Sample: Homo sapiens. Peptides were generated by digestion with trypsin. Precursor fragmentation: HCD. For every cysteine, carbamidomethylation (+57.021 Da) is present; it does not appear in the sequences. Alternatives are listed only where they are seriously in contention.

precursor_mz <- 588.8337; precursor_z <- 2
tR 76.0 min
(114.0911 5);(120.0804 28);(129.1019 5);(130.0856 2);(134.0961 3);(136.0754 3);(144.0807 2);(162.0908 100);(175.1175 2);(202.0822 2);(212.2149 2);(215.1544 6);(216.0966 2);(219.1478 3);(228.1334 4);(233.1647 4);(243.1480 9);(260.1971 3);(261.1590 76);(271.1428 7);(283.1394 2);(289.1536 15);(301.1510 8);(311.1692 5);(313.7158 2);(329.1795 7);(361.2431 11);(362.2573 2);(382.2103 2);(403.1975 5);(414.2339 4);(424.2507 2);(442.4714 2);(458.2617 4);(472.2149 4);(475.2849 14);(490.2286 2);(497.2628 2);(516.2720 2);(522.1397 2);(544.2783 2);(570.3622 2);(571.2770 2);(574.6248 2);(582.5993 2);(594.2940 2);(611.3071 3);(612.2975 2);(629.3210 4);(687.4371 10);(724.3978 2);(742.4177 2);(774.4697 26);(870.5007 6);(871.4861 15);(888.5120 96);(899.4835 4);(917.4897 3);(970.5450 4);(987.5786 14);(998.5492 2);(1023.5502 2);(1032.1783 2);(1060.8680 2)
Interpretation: (ac)-FVNSVINTLK 0.99
Precursor error: -1.8 ppm
Protein match: BPI fold-containing family A member 2 (BPIFA2, Q96DR5)
Location: 196-205
Species: Homo sapiens
Neutral mass: 1175.653 Da
Residues whose order the peaks leave open: V5-I6, L9-K10
Ions assigned:
  260.1971 y2+
  361.2431 y3+
  475.2849 y4+
  687.4371 y6+
  774.4697 y7+
  888.5120 y8+
  987.5786 y9+
  289.1536 b2+
  403.1975 b3+
  490.2286 b4+
  129.1019 y1-H2O+
  130.0856 y1-NH3+
  458.2617 y4-NH3+
  570.3622 y5-H2O+
  870.5007 y8-H2O+
  871.4861 y8-NH3+
  970.5450 y9-NH3+
  271.1428 b2-H2O+
  472.2149 b4-H2O+
  162.0908 a1+
  261.1590 a2+
  202.0822 NS internal
  216.0966 NT internal
  228.1334 IN internal
  283.1394 VNS-H2O internal
  301.1510 VNS internal
  311.1692 INT-H2O internal
  329.1795 INT internal
  414.2339 NSVI internal
  120.0804 imm. F